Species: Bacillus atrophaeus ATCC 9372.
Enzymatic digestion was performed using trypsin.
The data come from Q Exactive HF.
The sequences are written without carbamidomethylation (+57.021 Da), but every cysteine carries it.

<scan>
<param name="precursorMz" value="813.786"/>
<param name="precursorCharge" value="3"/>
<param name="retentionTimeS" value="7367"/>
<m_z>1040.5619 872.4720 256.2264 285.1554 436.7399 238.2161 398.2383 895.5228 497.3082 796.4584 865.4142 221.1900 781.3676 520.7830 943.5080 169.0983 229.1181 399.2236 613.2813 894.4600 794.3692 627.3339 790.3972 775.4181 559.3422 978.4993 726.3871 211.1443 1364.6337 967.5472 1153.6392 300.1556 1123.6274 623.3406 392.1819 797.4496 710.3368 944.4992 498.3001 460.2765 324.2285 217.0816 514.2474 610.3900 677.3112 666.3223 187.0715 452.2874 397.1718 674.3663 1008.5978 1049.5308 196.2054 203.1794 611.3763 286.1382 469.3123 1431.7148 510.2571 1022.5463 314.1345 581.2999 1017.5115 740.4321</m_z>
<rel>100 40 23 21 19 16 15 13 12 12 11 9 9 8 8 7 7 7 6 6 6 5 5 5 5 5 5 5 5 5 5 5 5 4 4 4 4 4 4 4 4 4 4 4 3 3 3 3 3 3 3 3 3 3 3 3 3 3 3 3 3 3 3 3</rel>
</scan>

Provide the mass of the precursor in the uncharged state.
From (m/z − 1.00728) × 3 we get 2438.336 Da.

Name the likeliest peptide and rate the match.
GVQLVLDAVLDYLPAPTDVEAIK, 99%

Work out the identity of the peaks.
[(169.0983, "PA internal"), (187.0715, "DA internal"), (211.1443, "LP internal"), (217.0816, "TD internal"), (229.1181, "LD internal"), (285.1554, "b3"), (286.1382, "DAV internal"), (300.1556, "LDA internal"), (314.1345, "PTD internal"), (392.1819, "LDY internal"), (398.2383, "b4"), (399.2236, "VLDA internal"), (436.7399, "y8^2"), (460.2765, "y4"), (469.3123, "a5"), (497.3082, "b5"), (520.7830, "y10^2"), (559.3422, "y5"), (610.3900, "b6"), (613.2813, "PTDVEA internal"), (674.3663, "y6"), (775.4181, "y7"), (796.4584, "b8"), (872.4720, "y8"), (895.5228, "b9"), (943.5080, "y9"), (1008.5978, "b10"), (1022.5463, "y10-18"), (1040.5619, "y10"), (1123.6274, "b11"), (1153.6392, "y11"), (1431.7148, "y13")]